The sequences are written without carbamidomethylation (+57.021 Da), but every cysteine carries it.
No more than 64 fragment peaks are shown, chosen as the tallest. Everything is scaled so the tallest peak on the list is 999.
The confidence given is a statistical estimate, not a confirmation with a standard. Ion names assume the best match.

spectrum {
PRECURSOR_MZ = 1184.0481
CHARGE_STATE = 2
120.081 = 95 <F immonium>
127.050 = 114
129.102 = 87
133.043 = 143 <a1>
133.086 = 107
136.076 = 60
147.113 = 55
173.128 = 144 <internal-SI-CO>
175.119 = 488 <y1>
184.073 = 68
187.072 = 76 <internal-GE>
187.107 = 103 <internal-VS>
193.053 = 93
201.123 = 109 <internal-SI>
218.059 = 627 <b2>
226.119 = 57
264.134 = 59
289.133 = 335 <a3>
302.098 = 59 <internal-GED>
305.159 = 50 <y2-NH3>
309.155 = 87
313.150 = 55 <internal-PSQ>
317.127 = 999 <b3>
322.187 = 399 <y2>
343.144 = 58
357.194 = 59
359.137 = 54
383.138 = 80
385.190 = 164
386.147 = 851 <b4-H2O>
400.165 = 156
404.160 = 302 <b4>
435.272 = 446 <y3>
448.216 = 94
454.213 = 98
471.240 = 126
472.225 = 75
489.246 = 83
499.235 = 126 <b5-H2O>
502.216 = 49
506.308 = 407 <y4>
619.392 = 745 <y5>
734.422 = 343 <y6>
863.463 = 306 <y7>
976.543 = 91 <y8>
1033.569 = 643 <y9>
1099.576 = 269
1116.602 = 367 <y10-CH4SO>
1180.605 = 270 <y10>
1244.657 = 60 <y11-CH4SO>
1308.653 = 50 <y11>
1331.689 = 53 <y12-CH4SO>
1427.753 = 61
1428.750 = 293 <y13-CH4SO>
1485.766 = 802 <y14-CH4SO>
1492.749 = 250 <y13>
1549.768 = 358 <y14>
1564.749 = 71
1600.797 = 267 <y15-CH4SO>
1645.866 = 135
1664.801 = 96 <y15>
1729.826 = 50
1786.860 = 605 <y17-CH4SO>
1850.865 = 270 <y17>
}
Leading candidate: CGVSIGEDGPSQM[Oxidation]GLEDLALFR
Conf.: 99%
Calculated monoisotopic mass: 2366.0882 Da | Matched intensity: 83% | Backbone bonds with an ion: 18 of 21 | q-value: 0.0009 | Cleavage: one end was not made by the enzyme | Order not shown by the fragments: C1-G2, G6-E7, P10-S11

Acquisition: Species in the dataset: Spodoptera frugiperda and Trichoplusia ni. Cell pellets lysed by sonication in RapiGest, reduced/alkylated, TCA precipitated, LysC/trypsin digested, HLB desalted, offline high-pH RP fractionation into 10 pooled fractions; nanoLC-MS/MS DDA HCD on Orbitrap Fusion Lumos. Conditions of this sample: strain: Sf21; material: cells; extract: tryptic peptides, high pH reversed-phase prefractionated; method: MaxQuant Andromeda peak list, HCD FTMS. Enzyme used for proteolysis: trypsin. Where isotope peaks gave a fragment's charge, it was converted to its singly charged m/z.